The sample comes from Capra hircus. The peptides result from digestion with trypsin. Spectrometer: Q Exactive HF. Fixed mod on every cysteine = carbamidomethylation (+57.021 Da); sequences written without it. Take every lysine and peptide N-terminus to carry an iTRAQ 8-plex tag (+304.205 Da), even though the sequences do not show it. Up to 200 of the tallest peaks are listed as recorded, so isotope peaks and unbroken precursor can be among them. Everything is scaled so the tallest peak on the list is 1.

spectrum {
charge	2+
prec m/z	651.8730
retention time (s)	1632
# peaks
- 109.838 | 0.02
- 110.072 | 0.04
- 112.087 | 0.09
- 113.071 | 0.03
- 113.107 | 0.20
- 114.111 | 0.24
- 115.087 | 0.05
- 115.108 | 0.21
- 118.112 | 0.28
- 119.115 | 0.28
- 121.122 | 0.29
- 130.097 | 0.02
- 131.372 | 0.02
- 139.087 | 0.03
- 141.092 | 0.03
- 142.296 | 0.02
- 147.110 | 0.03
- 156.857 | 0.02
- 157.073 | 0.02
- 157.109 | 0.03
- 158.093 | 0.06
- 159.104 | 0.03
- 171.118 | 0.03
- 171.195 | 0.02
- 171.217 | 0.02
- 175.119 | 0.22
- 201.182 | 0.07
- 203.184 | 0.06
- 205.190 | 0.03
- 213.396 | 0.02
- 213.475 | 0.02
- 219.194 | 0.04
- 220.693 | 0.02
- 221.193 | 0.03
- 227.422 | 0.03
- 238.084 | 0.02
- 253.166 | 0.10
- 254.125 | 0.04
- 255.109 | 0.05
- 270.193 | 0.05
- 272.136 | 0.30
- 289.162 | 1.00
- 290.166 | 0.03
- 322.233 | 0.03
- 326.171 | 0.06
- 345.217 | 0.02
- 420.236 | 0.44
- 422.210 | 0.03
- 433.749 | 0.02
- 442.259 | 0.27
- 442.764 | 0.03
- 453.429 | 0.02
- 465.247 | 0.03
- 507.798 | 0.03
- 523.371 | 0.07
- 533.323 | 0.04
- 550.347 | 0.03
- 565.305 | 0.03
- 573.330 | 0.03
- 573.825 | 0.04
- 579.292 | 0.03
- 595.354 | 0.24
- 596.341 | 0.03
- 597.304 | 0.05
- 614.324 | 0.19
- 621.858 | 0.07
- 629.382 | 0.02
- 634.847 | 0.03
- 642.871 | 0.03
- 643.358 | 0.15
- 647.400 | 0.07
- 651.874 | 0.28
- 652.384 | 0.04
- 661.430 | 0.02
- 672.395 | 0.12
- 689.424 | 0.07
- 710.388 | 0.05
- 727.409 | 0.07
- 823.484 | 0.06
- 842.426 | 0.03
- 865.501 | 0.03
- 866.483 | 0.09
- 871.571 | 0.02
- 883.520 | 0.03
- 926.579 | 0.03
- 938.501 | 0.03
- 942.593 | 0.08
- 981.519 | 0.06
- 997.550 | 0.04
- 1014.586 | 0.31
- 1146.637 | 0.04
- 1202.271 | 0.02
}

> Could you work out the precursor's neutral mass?
A neutral mass of 1301.731 Da follows from (m/z − 1.00728) × 2.

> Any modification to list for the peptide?
No.

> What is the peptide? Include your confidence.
{"DLRPLDNR": "fairly confident, 85%"}

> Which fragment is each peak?
- Imm-R-NH3, 112.087
- reporter ion, 113.107
- reporter ion, 114.111
- reporter ion, 115.108
- reporter ion, 118.112
- reporter ion, 119.115
- reporter ion, 121.122
- y1-H2O, 157.109
- y1-NH3, 158.093
- y1, 175.119
- LR internal, 270.193
- y2-NH3, 272.136
- y2, 289.162
- y2 iso1, 290.166
- PLD internal, 326.171
- b1, 420.236
- y7-NH3^2, 433.749
- y7^2, 442.259
- y7^2 iso1, 442.764
- b6^2, 507.798
- b2, 533.323
- y5-NH3, 597.304
- y5, 614.324
- p-H2O^2, 642.871
- p-NH3^2, 643.358
- p^2, 651.874
- a3, 661.430
- b3-NH3, 672.395
- b3, 689.424
- y7-H2O, 865.501
- y7-NH3, 866.483
- y7, 883.520
- b6-NH3, 997.550
- b6, 1014.586

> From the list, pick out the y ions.
y1, y2, y5 and y7.

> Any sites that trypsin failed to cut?
None present.

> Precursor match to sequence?
The mass error is -3.4 ppm, as the calculated m/z is 651.8752.

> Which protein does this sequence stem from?
Exosome RNA helicase MTR4 (MTREX, A0A452FXW2), residues 749 to 756.